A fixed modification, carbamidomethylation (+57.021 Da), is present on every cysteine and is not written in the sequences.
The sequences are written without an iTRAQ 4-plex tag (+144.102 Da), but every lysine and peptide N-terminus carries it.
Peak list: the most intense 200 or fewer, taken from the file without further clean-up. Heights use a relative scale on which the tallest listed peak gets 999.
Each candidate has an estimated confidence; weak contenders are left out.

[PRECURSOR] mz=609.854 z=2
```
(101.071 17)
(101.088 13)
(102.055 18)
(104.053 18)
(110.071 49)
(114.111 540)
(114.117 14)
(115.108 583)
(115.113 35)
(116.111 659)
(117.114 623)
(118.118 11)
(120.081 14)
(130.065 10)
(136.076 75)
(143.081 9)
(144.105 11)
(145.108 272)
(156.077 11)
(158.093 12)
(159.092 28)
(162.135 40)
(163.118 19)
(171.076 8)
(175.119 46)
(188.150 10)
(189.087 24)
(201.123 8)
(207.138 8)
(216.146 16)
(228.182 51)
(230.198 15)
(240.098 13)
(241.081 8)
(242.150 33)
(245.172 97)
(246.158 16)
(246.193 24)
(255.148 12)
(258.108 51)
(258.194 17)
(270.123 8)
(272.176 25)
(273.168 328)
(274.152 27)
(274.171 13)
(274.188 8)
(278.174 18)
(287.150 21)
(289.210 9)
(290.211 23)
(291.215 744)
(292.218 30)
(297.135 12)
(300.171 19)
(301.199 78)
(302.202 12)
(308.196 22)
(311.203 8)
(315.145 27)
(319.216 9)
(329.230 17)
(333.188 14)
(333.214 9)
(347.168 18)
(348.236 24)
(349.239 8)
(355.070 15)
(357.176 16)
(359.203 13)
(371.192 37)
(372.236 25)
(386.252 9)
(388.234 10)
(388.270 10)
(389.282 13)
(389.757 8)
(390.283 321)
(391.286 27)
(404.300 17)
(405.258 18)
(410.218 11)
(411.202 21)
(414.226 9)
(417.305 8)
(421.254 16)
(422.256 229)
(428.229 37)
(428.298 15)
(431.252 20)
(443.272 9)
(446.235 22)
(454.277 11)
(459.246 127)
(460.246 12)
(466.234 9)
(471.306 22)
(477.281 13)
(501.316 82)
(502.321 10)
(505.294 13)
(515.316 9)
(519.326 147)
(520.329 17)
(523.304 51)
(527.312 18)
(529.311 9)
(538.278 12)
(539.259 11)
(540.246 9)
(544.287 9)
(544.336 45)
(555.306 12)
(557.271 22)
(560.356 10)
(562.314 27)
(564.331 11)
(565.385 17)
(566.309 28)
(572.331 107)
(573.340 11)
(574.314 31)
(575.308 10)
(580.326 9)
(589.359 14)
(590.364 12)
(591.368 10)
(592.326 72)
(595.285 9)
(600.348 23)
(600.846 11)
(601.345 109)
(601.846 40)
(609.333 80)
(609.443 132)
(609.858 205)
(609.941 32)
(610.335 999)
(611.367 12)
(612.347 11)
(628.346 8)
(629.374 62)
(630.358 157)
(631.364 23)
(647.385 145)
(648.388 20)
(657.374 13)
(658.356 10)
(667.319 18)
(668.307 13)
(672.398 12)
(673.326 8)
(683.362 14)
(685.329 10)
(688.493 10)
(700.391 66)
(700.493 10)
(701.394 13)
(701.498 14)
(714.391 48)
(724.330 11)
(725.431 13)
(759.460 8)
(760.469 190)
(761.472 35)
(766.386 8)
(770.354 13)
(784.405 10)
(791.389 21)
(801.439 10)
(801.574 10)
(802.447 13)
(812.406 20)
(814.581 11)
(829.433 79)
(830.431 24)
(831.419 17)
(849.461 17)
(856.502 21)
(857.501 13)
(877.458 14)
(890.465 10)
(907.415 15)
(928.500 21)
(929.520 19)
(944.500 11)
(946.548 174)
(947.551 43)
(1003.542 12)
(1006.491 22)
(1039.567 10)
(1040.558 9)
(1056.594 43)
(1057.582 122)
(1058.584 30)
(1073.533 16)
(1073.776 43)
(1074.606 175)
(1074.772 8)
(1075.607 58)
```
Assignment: QWLQEVK, probability 90%
PTMs: only the fixed ones
Share of listed intensity explained: 62%
Backbone bonds with an ion: 6 of 6
From protein: Aspartate aminotransferase, mitochondrial (Got2, P05202)
Protein positions: 339-345
Taxon: Mus musculus
Observed mass: 1217.693 Da
Order not shown by the fragments: none
Peak annotations: 291.215 (y1), 390.283 (y2), 519.326 (y3), 647.385 (y4), 760.469 (y5), 946.548 (y6), 273.168 (b1), 459.246 (b2), 572.331 (b3), 700.391 (b4), 829.433 (b5), 928.500 (b6), 274.188 (y1-NH3), 501.316 (y3-H2O), 629.374 (y4-H2O), 630.358 (y4-NH3), 929.520 (y6-NH3), 555.306 (b3-NH3), 683.362 (b4-NH3), 812.406 (b5-NH3), 245.172 (a1), 431.252 (a2), 544.336 (a3), 672.398 (a4), 801.439 (a5), 601.345 (precursor-NH3++), 609.858 (precursor++), 240.098 (QE-H2O internal), 242.150 (LQ internal), 258.108 (QE internal), 272.176 (WL-CO internal), 300.171 (WL internal), 357.176 (QEV internal), 371.192 (LQE internal), 428.229 (WLQ internal), 557.271 (WLQE internal), 101.071 (Q immonium), 102.055 (E immonium), 159.092 (W immonium), 145.108 (intact tag), 114.111 (reporter ion), 114.117 (reporter ion), 115.108 (reporter ion), 115.113 (reporter ion), 116.111 (reporter ion), 117.114 (reporter ion), 118.118 (reporter ion 13C), 274.171 (b1 13C), 292.218 (y1 13C), 391.286 (y2 13C), 460.246 (b2 13C), 502.321 (y3-H2O 13C), 520.329 (y3 13C), 601.846 (precursor-NH3++ 13C), 631.364 (y4-NH3 13C), 648.388 (y4 13C), 701.394 (b4 13C), 761.472 (y5 13C), 830.431 (b5 13C), 947.551 (y6 13C)

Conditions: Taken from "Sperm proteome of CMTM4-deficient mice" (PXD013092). The sample is from Mus musculus. The peptides come from proteins digested with trypsin. Which instrument? Q Exactive.